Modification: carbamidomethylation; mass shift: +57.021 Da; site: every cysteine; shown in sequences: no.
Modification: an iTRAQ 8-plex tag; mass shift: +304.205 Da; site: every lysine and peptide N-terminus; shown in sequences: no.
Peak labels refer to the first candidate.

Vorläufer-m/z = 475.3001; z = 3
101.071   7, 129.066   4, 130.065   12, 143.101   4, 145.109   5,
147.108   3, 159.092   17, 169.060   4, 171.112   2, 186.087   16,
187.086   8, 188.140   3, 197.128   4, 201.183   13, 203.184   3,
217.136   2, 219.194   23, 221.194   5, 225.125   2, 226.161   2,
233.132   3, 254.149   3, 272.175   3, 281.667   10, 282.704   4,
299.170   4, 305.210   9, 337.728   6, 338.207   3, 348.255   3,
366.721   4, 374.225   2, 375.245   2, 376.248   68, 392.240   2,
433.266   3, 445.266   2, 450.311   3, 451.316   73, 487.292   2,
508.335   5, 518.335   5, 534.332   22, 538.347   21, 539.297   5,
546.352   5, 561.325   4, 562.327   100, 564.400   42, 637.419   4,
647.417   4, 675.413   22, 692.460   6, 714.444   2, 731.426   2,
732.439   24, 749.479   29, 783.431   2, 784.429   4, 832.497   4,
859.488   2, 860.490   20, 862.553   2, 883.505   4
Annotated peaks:
451.316  y1
226.161  y1^2
564.400  y2
282.704  y2^2
692.460  y3
749.479  y4
375.245  y4^2
376.248  b1
562.327  b2
675.413  b3
732.439  b4
860.490  b5
348.255  a1
534.332  a2
647.417  a3
832.497  a5
171.112  int. IG
186.087  int. GQ
299.170  int. IGQ
101.071  imm(Q)
159.092  imm(W)
305.210  tag ion
Candidate peptides:
1. AWIGQLK, firm, 99%
Modified residues: only the fixed ones | Chemical formula: C53[13C]14H110N16[15N]2O15 | Cleavages seen: 6 of 6 | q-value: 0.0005 | Taxon: Phaeodactylum tricornutum

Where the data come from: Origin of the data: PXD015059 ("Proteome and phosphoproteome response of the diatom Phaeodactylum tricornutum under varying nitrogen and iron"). The sample was obtained from Phaeodactylum tricornutum. Experimental condition: material: cells. The peptides result from digestion with trypsin. Source instrument: LTQ Orbitrap Velos.